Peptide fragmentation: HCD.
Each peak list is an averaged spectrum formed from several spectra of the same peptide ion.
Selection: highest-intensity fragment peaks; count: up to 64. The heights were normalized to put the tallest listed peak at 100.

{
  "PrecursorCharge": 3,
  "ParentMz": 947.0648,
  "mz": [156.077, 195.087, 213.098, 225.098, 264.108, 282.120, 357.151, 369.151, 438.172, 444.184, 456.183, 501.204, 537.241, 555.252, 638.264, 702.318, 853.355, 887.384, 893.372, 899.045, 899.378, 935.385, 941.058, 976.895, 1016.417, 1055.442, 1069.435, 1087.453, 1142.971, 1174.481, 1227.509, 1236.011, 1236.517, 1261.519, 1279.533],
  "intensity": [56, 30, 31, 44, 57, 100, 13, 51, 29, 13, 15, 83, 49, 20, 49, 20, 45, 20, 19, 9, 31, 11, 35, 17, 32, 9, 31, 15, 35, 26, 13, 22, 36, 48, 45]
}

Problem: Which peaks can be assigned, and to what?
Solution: 156.08 y1 | 195.09 y2-H2O | 213.10 y2 | 225.10 int. HS | 264.11 b3-H2O | 282.12 b3 | 357.15 y4 | 369.15 b4 | 438.17 b5-H2O | 444.18 y5 | 456.18 b5 | 501.20 y6 | 537.24 b6-H2O | 555.25 b6 | 638.26 y7 | 702.32 b7 | 853.36 y9 | 899.05 y27+++ | 941.06 prec-H2O+++ | 976.90 y20++ | 1016.42 y10 | 1069.44 y22++ | 1087.45 y11 | 1142.97 y23++ | 1174.48 y12 | 1227.51 y25-NH3++ | 1236.01 y25++ | 1236.52 y25++ isotope | 1261.52 y13 | 1279.53 y26++

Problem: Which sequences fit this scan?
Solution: SGHSSVFGQHESGSGHSSAYSQHGSGSGH
Estimated probability: 0.99